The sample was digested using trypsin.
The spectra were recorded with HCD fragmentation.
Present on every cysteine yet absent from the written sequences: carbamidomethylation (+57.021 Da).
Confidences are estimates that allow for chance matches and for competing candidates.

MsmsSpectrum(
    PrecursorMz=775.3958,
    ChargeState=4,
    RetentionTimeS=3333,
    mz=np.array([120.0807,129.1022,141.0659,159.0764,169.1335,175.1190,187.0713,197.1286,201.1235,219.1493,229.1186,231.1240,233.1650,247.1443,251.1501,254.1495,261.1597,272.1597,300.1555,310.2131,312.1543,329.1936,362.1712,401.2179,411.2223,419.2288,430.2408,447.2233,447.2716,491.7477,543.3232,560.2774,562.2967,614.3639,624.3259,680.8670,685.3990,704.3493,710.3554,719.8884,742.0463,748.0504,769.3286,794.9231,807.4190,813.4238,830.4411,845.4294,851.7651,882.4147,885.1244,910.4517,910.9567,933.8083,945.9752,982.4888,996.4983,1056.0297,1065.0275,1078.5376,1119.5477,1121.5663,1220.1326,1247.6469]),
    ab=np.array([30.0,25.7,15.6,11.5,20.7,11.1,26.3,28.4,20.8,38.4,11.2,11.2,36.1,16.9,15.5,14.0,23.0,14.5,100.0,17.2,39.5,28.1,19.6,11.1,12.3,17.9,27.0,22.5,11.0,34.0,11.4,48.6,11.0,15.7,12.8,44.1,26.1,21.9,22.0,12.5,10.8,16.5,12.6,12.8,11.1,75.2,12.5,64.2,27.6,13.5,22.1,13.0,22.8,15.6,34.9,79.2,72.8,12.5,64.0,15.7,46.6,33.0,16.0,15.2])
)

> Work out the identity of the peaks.
m/z 175.1190: y1 +R
m/z 329.1936: y3 +PG
m/z 430.2408: y4 +T
m/z 543.3232: y5 +I
m/z 614.3639: y6 +A
m/z 685.3990: y7 +A
m/z 845.4294: y8 +C
m/z 982.4888: y9 +H
m/z 491.7477: y9++
m/z 1119.5477: y10 +H
m/z 560.2774: y10++
m/z 1247.6469: y11 +K
m/z 624.3259: y11++
m/z 680.8670: y12++ +I
m/z 794.9231: y14++ +LD
m/z 830.4411: y15++ +A
m/z 910.4517: y16++ +C
m/z 945.9752: y17++ +A
m/z 996.4983: y18++ +T
m/z 1065.0275: y19++ +H
m/z 710.3554: y19+++
m/z 1121.5663: y20++ +L
m/z 748.0504: y20+++
m/z 813.4238: y22+++ +PV
m/z 851.7651: y23+++ +D
m/z 933.8083: y25+++ +FV
m/z 187.0713: b2 +AD
m/z 300.1555: b3 +I
m/z 447.2233: b4 +F
m/z 1056.0297: y19-H2O++
m/z 159.0764: a2
m/z 272.1597: a3
m/z 419.2288: a4
m/z 169.1335: int. PV-CO
m/z 197.1286: int. PV
m/z 201.1235: int. DI-CO
m/z 219.1493: int. FV-CO
m/z 229.1186: int. DI
m/z 233.1650: int. IF-CO
m/z 247.1443: int. FV
m/z 251.1501: int. LH
m/z 261.1597: int. IF
m/z 310.2131: int. PVL
m/z 312.1543: int. VDP
m/z 362.1712: int. FVD
m/z 411.2223: int. VDPV
m/z 447.2716: int. PVLH
m/z 120.0807: imm. F
m/z 910.9567: y16++ iso1

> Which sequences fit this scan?
ADIFVDPVLHTACALDIKHHCAAITPGR
Reliability: near certain, 99%

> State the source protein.
Golgi apparatus protein 1 (GLG1, Q92896), residues 1059 to 1086.

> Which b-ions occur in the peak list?
b2, b3 and b4.

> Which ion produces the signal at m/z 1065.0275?
The peak at m/z 1065.0275 is assigned to y19++, which represents the last 19 residues (HTACALDIKHHCAAITPGR), charge 2+.

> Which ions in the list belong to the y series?
y1, y3, y4, y5, y6, y7, y8, y9, y10, y11, y12, y14, y15, y16, y17, y18, y19, y20, y22, y23 and y25.